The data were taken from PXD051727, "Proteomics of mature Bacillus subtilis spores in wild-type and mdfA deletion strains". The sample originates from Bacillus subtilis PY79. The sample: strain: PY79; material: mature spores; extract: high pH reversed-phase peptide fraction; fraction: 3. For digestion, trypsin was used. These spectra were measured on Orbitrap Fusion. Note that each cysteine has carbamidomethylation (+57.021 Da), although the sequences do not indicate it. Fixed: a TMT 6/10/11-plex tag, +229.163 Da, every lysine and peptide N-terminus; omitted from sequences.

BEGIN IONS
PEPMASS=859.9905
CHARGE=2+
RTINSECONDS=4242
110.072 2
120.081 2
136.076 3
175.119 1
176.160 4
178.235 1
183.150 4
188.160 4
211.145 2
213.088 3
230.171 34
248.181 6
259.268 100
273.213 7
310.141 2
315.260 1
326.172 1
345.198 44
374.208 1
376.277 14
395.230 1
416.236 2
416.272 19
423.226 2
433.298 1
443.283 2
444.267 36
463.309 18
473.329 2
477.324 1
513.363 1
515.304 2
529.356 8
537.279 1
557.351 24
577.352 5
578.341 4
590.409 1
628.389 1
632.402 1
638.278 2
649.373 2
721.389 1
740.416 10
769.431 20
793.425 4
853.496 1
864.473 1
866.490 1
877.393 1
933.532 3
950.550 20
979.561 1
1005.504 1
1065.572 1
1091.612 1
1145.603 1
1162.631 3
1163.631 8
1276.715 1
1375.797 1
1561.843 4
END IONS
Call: DVLPDPIYNSK
How sure: almost certain, 99%
Not ruled out: n/a
Mods: only the fixed ones
Molecular formula: C73[13C]8H129N15[15N]2O23
Bond coverage: 10 of 10
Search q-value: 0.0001
Organism: Bacillus subtilis
Neutral mass: 1717.966 Da
Fragment matches: 376.28 y1; 463.31 y2; 577.35 y3; 740.42 y4; 853.50 y5; 950.55 y6; 1065.57 y7; 1162.63 y8; 345.20 b1; 444.27 b2; 557.35 b3; 769.43 b5; 866.49 b6; 979.56 b7; 933.53 y6-NH3; 1145.60 y8-NH3; 416.27 a2; 529.36 a3; 183.15 internal LP-CO; 211.15 internal LP; 213.09 internal PD; 310.14 internal PDP; 326.17 internal LPD; 374.21 internal PIY; 423.23 internal LPDP; 136.08 Imm-Y; 230.17 tag ion